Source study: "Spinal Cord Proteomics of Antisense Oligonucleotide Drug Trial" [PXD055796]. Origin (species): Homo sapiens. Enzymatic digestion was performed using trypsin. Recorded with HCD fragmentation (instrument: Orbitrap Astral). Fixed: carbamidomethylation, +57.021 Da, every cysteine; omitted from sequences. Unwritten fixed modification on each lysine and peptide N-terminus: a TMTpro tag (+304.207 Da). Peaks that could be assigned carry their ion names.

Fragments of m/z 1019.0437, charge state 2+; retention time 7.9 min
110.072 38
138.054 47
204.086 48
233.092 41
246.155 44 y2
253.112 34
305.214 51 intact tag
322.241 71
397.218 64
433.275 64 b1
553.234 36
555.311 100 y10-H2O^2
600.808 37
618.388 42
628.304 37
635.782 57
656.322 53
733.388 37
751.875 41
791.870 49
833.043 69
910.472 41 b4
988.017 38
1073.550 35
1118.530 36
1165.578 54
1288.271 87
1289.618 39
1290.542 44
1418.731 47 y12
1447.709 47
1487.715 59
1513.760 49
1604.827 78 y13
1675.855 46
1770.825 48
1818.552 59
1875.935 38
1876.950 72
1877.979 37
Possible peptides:
1. QWYQQQLALAQEAR (confidence 0.90)
Monoisotopic mass: 2036.0764 Da
Error: -1.7 ppm
Cleavages seen: 4 of 13
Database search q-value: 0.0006
Protein match: Golgin subfamily A member 3 (GOLGA3, Q08378)
Organism: Homo sapiens